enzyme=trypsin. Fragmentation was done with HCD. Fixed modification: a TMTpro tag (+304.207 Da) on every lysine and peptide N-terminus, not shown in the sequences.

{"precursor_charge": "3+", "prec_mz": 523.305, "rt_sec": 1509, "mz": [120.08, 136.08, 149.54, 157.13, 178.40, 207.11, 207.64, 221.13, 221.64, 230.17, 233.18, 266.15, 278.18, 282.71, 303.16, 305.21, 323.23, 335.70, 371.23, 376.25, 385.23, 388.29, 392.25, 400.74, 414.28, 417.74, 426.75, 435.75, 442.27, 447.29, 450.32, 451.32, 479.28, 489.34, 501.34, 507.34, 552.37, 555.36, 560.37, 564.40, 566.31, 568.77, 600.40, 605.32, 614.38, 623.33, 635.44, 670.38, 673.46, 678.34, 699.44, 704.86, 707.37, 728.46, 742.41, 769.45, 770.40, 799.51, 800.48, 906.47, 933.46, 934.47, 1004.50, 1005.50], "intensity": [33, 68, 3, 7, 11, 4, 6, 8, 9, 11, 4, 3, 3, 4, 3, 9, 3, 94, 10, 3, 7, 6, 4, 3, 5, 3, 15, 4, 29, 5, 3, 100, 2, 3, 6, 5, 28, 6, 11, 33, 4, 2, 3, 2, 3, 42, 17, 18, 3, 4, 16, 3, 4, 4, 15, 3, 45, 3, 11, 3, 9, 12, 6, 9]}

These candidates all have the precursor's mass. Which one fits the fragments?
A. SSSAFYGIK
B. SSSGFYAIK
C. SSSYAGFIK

Choice B (SSSGFYAIK).

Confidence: firm, 99%
Peak annotations: 451.32 -> y1; 564.40 -> y2; 282.71 -> y2++; 635.44 -> y3; 392.25 -> b1; 479.28 -> b2; 566.31 -> b3; 623.33 -> b4; 770.40 -> b5; 933.46 -> b6; 1004.50 -> b7; 605.32 -> b4-H2O; 742.41 -> a5; 120.08 -> immonium F; 136.08 -> immonium Y; 305.21 -> intact tag